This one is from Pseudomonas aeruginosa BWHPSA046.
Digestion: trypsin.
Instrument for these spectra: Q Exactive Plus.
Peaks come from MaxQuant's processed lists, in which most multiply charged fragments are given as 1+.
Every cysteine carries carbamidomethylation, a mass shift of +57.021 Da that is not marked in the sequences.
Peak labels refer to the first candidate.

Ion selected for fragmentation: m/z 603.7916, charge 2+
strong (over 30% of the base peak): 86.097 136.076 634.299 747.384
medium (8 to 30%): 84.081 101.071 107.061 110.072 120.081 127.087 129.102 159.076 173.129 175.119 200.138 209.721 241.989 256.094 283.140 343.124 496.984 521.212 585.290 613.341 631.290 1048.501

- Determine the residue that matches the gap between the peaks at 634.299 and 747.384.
  The interval measures 113.085 and matches leucine or isoleucine (L/I), residue mass 113.084.

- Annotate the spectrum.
  y1 (175.119) | y4 (521.212) | y5 (634.299) | y6 (747.384) | y9 (1048.501) | b2 (159.076) | b3-H2O (256.094) | b4-H2O (343.124) | Imm-L/I (86.097)

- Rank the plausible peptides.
  ASDSVLLCEGR
Conf.: almost certain

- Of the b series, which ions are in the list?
  b2.

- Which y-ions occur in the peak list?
  y1, y4, y5, y6 and y9.